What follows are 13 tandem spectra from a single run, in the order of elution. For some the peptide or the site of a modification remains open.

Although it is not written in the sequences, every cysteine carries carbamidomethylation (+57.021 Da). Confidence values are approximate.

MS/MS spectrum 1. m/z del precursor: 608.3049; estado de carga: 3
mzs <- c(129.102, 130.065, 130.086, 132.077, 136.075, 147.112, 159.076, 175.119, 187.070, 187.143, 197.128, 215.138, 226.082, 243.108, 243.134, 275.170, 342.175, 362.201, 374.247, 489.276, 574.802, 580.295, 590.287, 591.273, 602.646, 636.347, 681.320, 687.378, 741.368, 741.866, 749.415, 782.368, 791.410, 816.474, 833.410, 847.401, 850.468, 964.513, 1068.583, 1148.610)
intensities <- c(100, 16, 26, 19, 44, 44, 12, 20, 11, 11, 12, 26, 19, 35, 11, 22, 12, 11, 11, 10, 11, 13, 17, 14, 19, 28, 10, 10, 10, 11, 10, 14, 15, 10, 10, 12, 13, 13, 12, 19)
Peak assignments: 175.119 (y1 +R) | 374.247 (y3 +AK) | 489.276 (y4 +D) | 636.347 (y5 +F) | 749.415 (y6 +I) | 850.468 (y7 +T) | 964.513 (y8 +N) | 1148.610 (y10 +PS) | 574.802 (y10^2+) | 243.108 (b2 +NQ) | 342.175 (b3 +V) | 226.082 (b2-NH3)
First choice: NQVAM(ox)NPSNTIFDAKR at M+1, probability 98%
Theoretical neutral mass: 1820.8839 Da
Explained intensity: 27%
Cleavages seen: 10 of 15
Observed mass: 1821.893 Da (M+1 peak)

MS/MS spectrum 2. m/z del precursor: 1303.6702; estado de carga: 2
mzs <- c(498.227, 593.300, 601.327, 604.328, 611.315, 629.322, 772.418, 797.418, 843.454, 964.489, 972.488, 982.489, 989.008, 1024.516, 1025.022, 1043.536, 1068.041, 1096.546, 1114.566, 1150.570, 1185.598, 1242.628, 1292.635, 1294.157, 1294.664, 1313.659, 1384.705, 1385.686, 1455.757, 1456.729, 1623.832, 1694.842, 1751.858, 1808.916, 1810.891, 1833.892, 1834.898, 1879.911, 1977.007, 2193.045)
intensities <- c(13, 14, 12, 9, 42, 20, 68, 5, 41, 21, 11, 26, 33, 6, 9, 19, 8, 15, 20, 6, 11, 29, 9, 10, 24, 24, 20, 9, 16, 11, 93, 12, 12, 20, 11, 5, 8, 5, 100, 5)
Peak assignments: 604.328 (y5) | 772.418 (y7 +PA) | 843.454 (y8 +A) | 972.488 (y9 +E) | 1043.536 (y10 +A) | 1114.566 (y11 +A) | 1185.598 (y12 +A) | 1242.628 (y13 +G) | 1313.659 (y14 +A) | 1384.705 (y15 +A) | 1455.757 (y16 +A) | 1623.832 (y18 +PA) | 1694.842 (y19 +A) | 1751.858 (y20 +G) | 1808.916 (y21 +G) | 1977.007 (y23 +PA) | 989.008 (y23^2+) | 1024.516 (y24^2+ +A) | 1068.041 (y25^2+ +S) | 1096.546 (y26^2+ +G) | 629.322 (b8) | 797.418 (b10 +PA) | 982.489 (b13 +GGA) | 1150.570 (b15 +PA) | 1292.635 (b17 +AA) | 1833.892 (b24) | 611.315 (b8-H2O) | 964.489 (b13-H2O) | 601.327 (a8) | 1294.157 (prec-H2O^2+) | 1294.664 (prec-NH3^2+) | 1025.022 (y24^2+ M+1) | 1834.898 (b24 M+1)
First choice: IGSGVGSAPAGGAPAAAAGAAAEAPAAKEEK at M+1, probability 99%
Theoretical neutral mass: 2604.3144 Da
Explained intensity: 92%
Cleavages seen: 19 of 30
Observed mass: 2605.326 Da (M+1 peak)

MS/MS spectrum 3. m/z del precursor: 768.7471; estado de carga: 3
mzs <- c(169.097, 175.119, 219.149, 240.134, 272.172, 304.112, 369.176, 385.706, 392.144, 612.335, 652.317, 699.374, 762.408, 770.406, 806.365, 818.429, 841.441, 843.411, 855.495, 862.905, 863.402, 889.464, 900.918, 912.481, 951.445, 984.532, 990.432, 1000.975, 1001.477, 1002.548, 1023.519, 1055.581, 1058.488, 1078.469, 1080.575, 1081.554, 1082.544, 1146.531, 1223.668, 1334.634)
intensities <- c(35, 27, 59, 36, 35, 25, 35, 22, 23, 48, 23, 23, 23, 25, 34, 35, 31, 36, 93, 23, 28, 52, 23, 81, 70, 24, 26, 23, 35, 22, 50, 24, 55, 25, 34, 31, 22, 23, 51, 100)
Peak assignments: 855.495 (y9) | 984.532 (y10 +E) | 1055.581 (y11 +A) | 1223.668 (y13 +PA) | 612.335 (y13^2+) | 699.374 (b7) | 770.406 (b8 +A) | 385.706 (b8^2+) | 841.441 (b9 +A) | 912.481 (b10 +A) | 1080.575 (b12 +PA) | 240.134 (b2-H2O) | 369.176 (b3-H2O) | 762.408 (prec-H2O^3+)
First choice: KEEAAAVAAAPAPAAEPVAAAVAEK at M+1, probability 90%
Theoretical neutral mass: 2302.2169 Da
Explained intensity: 37%
Cleavages seen: 8 of 24
Observed mass: 2303.219 Da (M+1 peak)

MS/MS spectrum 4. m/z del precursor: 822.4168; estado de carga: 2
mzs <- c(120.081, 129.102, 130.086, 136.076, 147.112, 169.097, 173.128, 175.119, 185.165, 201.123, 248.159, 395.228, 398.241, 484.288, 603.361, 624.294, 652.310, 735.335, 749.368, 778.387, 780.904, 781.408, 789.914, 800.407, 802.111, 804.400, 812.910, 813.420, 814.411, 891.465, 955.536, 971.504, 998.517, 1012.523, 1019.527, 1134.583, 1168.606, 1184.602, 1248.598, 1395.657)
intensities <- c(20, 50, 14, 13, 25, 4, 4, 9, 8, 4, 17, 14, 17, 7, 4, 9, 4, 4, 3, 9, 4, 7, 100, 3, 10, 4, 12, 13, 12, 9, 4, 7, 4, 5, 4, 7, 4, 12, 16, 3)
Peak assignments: 147.112 (y1 +K) | 248.159 (y2 +T) | 395.228 (y3 +F) | 624.294 (y6 +GGD) | 484.288 (b4) | 778.387 (b6 +FM(ox)) | 891.465 (b7 +I) | 1019.527 (b8 +Q) | 1248.598 (b11 +GGD) | 1395.657 (b12 +F) | 129.102 (y1-H2O) | 130.086 (y1-NH3) | 735.335 (y7-NH3) | 955.536 (b8-CH4SO) | 1184.602 (b11-CH4SO) | 185.165 (a2) | 789.914 (prec-CH4SO^2+) | 812.910 (prec-H2O^2+) | 120.081 (imm(F))
First choice: VIRDFM(ox)IQGGDFTK at M+1, probability 99%
Theoretical neutral mass: 1641.8185 Da
Explained intensity: 70%
Cleavages seen: 7 of 13
Observed mass: 1642.819 Da (M+1 peak)

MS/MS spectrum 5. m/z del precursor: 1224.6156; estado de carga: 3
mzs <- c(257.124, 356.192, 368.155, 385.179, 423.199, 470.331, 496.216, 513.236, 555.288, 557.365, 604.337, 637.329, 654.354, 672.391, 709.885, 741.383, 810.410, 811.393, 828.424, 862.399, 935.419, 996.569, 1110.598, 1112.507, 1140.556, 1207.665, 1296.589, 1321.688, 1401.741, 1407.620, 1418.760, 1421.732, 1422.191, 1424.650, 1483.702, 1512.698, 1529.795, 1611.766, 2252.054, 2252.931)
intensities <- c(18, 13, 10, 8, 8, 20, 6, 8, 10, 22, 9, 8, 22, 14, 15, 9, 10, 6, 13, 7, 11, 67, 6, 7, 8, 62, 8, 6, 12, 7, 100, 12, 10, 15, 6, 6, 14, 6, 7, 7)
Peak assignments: 470.331 (y4) | 557.365 (y5 +S) | 672.391 (y6 +D) | 996.569 (y9 +PNL) | 1207.665 (y11 +PN) | 604.337 (y11^2+) | 1418.760 (y13 +PN) | 709.885 (y13^2+) | 257.124 (b3 +AQG) | 356.192 (b4 +V) | 555.288 (b6 +AQ) | 654.354 (b7 +V) | 741.383 (b8 +S) | 828.424 (b9 +S) | 1140.556 (b13) | 1483.702 (b16 +SQQ) | 1611.766 (b17 +Q) | 2252.054 (b22) | 1401.741 (y13-NH3) | 1529.795 (y14-NH3) | 637.329 (b7-NH3) | 810.410 (b9-H2O) | 811.393 (b9-NH3) | 385.179 (QQQ internal) | 423.199 (PNPN internal) | 513.236 (QQQQ internal)
First choice: AQGVAQVSSPSGASQQQQQQQQPNPNPNLDSPLIK at M+2, probability 85%
Theoretical neutral mass: 3668.8143 Da
Explained intensity: 81%
Cleavages seen: 15 of 34
Observed mass: 3670.825 Da (M+2 peak)

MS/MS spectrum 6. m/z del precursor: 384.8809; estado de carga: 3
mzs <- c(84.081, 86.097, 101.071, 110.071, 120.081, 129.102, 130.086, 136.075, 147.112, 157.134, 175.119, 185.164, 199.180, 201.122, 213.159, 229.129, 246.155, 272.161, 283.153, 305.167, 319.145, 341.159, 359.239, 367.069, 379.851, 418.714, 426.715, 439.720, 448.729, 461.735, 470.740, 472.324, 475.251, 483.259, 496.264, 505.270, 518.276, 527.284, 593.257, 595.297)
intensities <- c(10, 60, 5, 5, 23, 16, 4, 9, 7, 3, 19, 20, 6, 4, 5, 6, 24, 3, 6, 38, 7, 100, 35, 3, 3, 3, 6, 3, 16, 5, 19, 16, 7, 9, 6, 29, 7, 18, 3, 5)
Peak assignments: 175.119 (y1 +R) | 246.155 (y2 +A) | 359.239 (y3 +L) | 472.324 (y4 +L) | 470.740 (y8^2+) | 527.284 (y9^2+ +L) | 213.159 (b2 +VL) | 229.129 (y2-NH3) | 461.735 (y8-H2O^2+) | 518.276 (y9-H2O^2+) | 185.164 (a2) | 86.097 (imm(L/I))
First choice: VLITTDLLAR, carrying a calcium ion in place of two protons (+37.947 Da) at an undetermined site, probability 90%
Observed mass: 1151.621 Da

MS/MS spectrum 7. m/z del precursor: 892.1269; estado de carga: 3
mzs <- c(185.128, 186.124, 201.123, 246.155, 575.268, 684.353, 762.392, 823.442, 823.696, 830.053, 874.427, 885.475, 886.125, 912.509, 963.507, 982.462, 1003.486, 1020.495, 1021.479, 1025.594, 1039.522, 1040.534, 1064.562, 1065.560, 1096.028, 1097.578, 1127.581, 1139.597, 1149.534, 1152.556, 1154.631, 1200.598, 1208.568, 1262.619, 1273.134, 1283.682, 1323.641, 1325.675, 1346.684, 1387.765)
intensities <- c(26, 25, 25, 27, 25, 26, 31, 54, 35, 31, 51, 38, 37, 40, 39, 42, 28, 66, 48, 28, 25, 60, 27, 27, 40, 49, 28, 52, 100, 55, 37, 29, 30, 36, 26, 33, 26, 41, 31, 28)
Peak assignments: 1020.495 (y8) | 1149.534 (y9 +E) | 575.268 (y9^2+) | 1262.619 (y10 +L) | 982.462 (y16^2+) | 1096.028 (y18^2+ +NI) | 1152.556 (y19^2+ +L) | 1273.134 (y21^2+ +LQ) | 912.509 (b8) | 1025.594 (b9 +L) | 1154.631 (b10 +E) | 1283.682 (b11 +E) | 874.427 (y7-NH3) | 886.125 (prec-NH3^3+) | 201.123 (IS internal)
First choice: KLQLNISDLEEQLEEEETTRQK at M+1, probability 99%
Theoretical neutral mass: 2672.3505 Da
Explained intensity: 43%
Cleavages seen: 11 of 21
Observed mass: 2673.359 Da (M+1 peak)

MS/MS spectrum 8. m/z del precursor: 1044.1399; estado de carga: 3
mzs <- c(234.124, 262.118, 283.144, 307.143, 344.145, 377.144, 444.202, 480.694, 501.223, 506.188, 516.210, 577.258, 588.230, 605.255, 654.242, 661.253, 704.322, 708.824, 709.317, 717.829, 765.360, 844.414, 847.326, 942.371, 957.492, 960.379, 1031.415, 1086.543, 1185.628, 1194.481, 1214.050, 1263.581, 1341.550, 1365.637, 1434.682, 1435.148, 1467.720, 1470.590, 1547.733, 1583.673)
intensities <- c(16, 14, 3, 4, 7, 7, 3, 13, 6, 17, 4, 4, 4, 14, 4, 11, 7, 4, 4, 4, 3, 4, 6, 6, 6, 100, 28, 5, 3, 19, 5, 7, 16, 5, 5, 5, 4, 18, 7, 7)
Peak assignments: 307.143 (y2 +CK) | 444.202 (y3 +H) | 501.223 (y4 +G) | 661.253 (y5 +C) | 960.379 (y7 +PW(ox)) | 480.694 (y7^2+) | 1031.415 (y8 +A) | 516.210 (y8^2+) | 1194.481 (y9 +Y) | 1341.550 (y10 +F) | 1470.590 (y11 +E) | 1583.673 (y12 +I) | 1214.050 (y20^2+) | 1263.581 (y21^2+ +V) | 1435.148 (y24^2+ +DEV) | 262.118 (b2 +NF) | 377.144 (b3 +D) | 506.188 (b4 +E) | 605.255 (b5 +V) | 704.322 (b6 +V) | 717.829 (b13^2+) | 1547.733 (b14 +L) | 588.230 (b5-NH3) | 708.824 (b13-H2O^2+) | 709.317 (b13-NH3^2+) | 765.360 (b14-H2O^2+) | 234.124 (a2) | 577.258 (a5) | 344.145 (DEV internal) | 654.242 (PW(ox)CGH internal)
First choice: NFDEVVTNNGKDTLIEFYAPW(ox)CGHCK, probability 75% or NFDEVVTNNGKDTLIEFYAP(ox)WCGHCK, probability 15%
Observed mass: 3129.398 Da

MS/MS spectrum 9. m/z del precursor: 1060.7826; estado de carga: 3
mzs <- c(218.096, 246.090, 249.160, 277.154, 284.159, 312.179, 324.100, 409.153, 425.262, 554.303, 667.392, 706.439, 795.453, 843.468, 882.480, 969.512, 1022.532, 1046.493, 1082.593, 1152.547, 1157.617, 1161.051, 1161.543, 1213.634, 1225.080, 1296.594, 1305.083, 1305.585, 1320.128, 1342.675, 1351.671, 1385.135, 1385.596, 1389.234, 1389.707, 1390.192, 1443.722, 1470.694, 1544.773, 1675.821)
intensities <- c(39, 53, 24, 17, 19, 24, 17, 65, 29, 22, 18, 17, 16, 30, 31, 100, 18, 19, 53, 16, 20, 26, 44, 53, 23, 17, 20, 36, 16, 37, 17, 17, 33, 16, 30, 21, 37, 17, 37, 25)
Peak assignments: 312.179 (y2 +HR) | 425.262 (y3 +L) | 554.303 (y4 +E) | 667.392 (y5 +L) | 795.453 (y6 +Q) | 882.480 (y7 +S) | 969.512 (y8 +S) | 1082.593 (y9 +I) | 1213.634 (y10 +M) | 1342.675 (y11 +E) | 1443.722 (y12 +T) | 1544.773 (y13 +T) | 1675.821 (y14 +M) | 1046.493 (y18^2+) | 1161.051 (y21^2+ +GTA) | 1225.080 (y23^2+ +GA) | 1305.083 (y24^2+ +C) | 246.090 (b2 +NM) | 409.153 (b3 +Y) | 218.096 (a2) | 324.100 (YC internal) | 1161.543 (y21^2+ M+1) | 1305.585 (y24^2+ M+1)
First choice: NMYCCGAGTAADTEMTTEMISSQLELHR at M+3, probability 98%
Theoretical neutral mass: 3176.3341 Da
Explained intensity: 70%
Cleavages seen: 19 of 27
Observed mass: 3179.326 Da (M+3 peak)

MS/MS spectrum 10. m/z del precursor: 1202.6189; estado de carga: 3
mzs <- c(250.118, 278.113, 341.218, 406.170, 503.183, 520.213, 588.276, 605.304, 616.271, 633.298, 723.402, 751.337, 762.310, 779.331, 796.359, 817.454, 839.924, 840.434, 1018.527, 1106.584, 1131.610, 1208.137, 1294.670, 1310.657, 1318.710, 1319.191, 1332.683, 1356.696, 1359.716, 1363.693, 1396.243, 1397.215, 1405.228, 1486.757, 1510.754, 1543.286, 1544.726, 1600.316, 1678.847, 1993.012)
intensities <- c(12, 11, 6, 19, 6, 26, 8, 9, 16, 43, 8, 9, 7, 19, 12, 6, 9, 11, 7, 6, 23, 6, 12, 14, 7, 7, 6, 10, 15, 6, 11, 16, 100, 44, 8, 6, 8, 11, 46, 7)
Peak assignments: 723.402 (y6) | 1310.657 (y11) | 1510.754 (y13 +TV) | 1678.847 (y15 +PA) | 839.924 (y15^2+) | 1993.012 (y18 +SNI) | 1356.696 (y25^2+) | 1405.228 (y26^2+ +P) | 1486.757 (y27^2+ +Y) | 1543.286 (y28^2+ +I) | 1600.316 (y29^2+ +N) | 278.113 (b2 +NY) | 406.170 (b3 +Q) | 520.213 (b4 +N) | 633.298 (b5 +I) | 796.359 (b6 +Y) | 1396.243 (y26-H2O^2+) | 503.183 (b4-NH3) | 616.271 (b5-NH3) | 779.331 (b6-NH3) | 250.118 (a2) | 605.304 (a5)
First choice: NYQNIYPPSATLHLSNIPATVSEEEIKEAFTK at M+1, probability 90%
Theoretical neutral mass: 3603.8097 Da
Explained intensity: 73%
Cleavages seen: 11 of 31
Observed mass: 3604.835 Da (M+1 peak)

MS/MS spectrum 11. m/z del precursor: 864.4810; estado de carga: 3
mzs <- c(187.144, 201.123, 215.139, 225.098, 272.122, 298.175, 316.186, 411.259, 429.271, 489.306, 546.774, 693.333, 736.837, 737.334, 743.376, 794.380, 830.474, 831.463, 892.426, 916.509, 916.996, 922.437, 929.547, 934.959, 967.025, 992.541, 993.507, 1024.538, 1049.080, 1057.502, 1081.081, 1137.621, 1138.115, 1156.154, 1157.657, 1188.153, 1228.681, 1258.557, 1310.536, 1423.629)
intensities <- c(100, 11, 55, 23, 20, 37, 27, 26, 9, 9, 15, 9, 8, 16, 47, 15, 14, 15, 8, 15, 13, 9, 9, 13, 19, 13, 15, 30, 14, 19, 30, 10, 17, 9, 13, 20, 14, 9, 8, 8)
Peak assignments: 489.306 (y5) | 830.474 (y8 +NNL) | 929.547 (y9 +V) | 1157.657 (y11 +DL) | 1228.681 (y12 +A) | 831.463 (y16^2+) | 916.509 (y18^2+ +GI) | 967.025 (y19^2+ +T) | 1024.538 (y20^2+ +D) | 1081.081 (y21^2+ +I) | 1137.621 (y22^2+ +I) | 1188.153 (y23^2+ +T) | 215.139 (b2 +TL) | 316.186 (b3 +T) | 429.271 (b4 +I) | 201.123 (y2-NH3) | 992.541 (y20-CH4SO^2+) | 1049.080 (y21-CH4SO^2+) | 1156.154 (y23-CH4SO^2+) | 298.175 (b3-H2O) | 411.259 (b4-H2O) | 187.144 (a2) | 1138.115 (y22^2+ M+1)
First choice: TLTIIDTGIGM(ox)TKADLVNNLGTIAK at M+2, probability 99%
Theoretical neutral mass: 2588.4095 Da
Explained intensity: 67%
Cleavages seen: 12 of 24
Observed mass: 2590.421 Da (M+2 peak)

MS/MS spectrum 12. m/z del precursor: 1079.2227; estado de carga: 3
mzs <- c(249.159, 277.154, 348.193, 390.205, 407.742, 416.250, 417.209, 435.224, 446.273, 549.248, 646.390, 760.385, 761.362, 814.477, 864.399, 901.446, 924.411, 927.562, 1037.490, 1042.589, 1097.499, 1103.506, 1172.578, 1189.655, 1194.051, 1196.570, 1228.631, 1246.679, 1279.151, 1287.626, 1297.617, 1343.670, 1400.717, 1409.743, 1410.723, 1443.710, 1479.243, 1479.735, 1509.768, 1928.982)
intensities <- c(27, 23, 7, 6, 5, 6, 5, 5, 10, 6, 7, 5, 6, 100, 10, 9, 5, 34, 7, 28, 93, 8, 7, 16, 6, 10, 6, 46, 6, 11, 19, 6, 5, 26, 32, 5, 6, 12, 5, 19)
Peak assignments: 446.273 (y4) | 646.390 (y6 +SI) | 814.477 (y8 +PA) | 407.742 (y8^2+) | 927.562 (y9 +L) | 1042.589 (y10 +D) | 1189.655 (y11 +F) | 1246.679 (y12 +G) | 1409.743 (y13 +Y) | 1928.982 (y18) | 1228.631 (y23^2+) | 1279.151 (y24^2+ +T) | 1343.670 (y25^2+ +E) | 1479.243 (y28^2+ +ASL) | 277.154 (b2 +YL) | 348.193 (b3 +A) | 435.224 (b4 +S) | 417.209 (b4-H2O) | 760.385 (b7-H2O) | 249.159 (a2) | 1479.735 (y28^2+ M+1)
First choice: YLASLETLDNGKPYSTAYGFDLPASIGTLR at M+2, probability 99%
Theoretical neutral mass: 3232.6292 Da
Explained intensity: 61%
Cleavages seen: 15 of 29
Observed mass: 3234.646 Da (M+2 peak)

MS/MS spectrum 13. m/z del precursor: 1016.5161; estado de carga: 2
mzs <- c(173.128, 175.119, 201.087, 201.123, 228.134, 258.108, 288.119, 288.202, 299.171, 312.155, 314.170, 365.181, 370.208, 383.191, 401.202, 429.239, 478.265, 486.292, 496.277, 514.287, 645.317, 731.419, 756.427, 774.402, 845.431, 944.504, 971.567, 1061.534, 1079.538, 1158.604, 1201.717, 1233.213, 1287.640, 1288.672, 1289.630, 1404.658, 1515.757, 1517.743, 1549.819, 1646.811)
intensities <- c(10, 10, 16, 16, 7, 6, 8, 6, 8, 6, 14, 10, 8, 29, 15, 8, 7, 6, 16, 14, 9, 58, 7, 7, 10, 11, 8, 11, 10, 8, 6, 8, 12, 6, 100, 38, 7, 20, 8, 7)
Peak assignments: 175.119 (y1 +R) | 731.419 (y6) | 1061.534 (y9 +TND) | 1289.630 (y11 +PM) | 645.317 (y11^2+) | 1404.658 (y12 +D) | 1517.743 (y13 +L) | 201.087 (b2 +EA) | 314.170 (b3 +I) | 401.202 (b4 +S) | 514.287 (b5 +L) | 383.191 (b4-H2O) | 496.277 (b5-H2O) | 486.292 (a5) | 173.128 (IS-CO internal) | 201.123 (IS internal) | 312.155 (DPV internal)
First choice: EAISLLDPMTNDPVNFVR at M+1, probability 99%
Theoretical neutral mass: 2030.0143 Da
Explained intensity: 68%
Cleavages seen: 9 of 17
Observed mass: 2031.018 Da (M+1 peak)

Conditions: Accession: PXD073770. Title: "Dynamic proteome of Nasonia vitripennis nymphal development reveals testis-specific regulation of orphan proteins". The biological source of the sample is Nasonia vitripennis. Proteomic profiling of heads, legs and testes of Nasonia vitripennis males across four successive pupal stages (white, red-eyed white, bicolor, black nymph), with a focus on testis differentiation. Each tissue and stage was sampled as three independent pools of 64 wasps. The protease used was trypsin. Recorded on Q Exactive HF.